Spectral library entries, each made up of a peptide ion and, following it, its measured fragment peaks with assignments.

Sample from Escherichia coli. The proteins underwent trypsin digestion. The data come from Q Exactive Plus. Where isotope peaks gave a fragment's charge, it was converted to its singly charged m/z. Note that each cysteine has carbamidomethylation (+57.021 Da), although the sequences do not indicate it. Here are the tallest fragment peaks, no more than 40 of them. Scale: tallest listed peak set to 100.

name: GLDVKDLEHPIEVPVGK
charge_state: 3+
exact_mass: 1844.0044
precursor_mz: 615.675
moz: [1845.011,838.504,1007.513,838.496,143.118,110.071,1445.764,1460.810,400.254,204.134,129.102,286.139,1346.688,1332.709,628.360,558.975,837.954,171.113,520.629,186.124,870.453,183.149,147.113,488.283,609.339,741.452,1189.661,771.906,211.144,499.322,178.053,780.936,152.057,829.439,120.081,158.417,169.134,633.646,743.386,357.213]
rel: [100,25,19,18,12,11,11,11,10,10,10,9,9,6,5,5,5,5,4,4,4,4,3,3,3,3,2,2,2,2,2,2,1,1,1,1,1,1,1,1]
ion: ["prec","y8","b9",null,"a2","immonium H","b13","y13","y4","y2","y1-H2O","b3","b12","y12","y6","y15(3+)","y15(2+)","b2","y14(3+)","y2-H2O","b8","int(PI-CO)","y1","y9(2+)",null,"y7",null,"b14(2+)","int(PI)","y5",null,null,null,"y15-NH3(2+)",null,null,null,null,null,"int(KDL)"]
Probability: 99%

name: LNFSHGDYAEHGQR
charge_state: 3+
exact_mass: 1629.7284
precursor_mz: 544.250
moz: [1169.506,1517.652,1631.727,1403.610,129.102,228.134,1032.444,1256.537,110.072,1032.429,175.119,703.866,634.118,249.132,497.260,765.315,360.199,152.057,183.114,136.075,408.518,503.073,533.586,468.881,737.802,530.209,429.726,1366.122,1404.653,538.582,186.532,408.606,158.524,221.508,138.283,246.003]
rel: [100,60,55,52,41,36,29,28,21,20,18,18,17,17,17,15,13,13,12,12,11,9,9,9,9,9,8,8,8,8,8,8,7,7,6,6]
ion: ["y10","y13",null,"y12",null,"b2","y9","y11","immonium H",null,"y1",null,null,"y4(2+)","y4",null,"y3",null,null,"immonium Y",null,null,null,null,null,null,null,null,null,null,null,null,null,null,null,null]
Probability: 99%

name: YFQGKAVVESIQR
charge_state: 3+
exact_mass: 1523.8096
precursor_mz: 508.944
moz: [136.076,283.144,178.053,632.332,120.081,598.842,129.102,1197.665,731.408,503.293,473.088,732.384,901.505,455.079,175.119,187.144,171.113,732.372,187.108,262.056,152.056,655.334,830.464,794.412,143.118,607.842,681.374,210.025,110.072,311.140,411.001,1194.243,668.367,801.414,160.043,418.205,485.280,357.070,741.361,229.119]
rel: [100,55,53,47,46,40,39,36,29,27,25,23,22,20,19,18,17,15,12,10,10,10,9,9,9,9,8,7,6,6,6,5,4,4,4,4,4,4,4,4]
ion: ["immonium Y","a2",null,"y5","immonium F","y11-H2O(2+)",null,"y11-NH3","y6","y4",null,null,"y8",null,"y1",null,"int(AV)",null,null,null,null,null,"y7","b7","int(AV-CO)","y11(2+)","y12(2+)",null,null,"b2",null,null,null,null,null,null,"y4-H2O",null,null,"int(VE)"]
Probability: 99%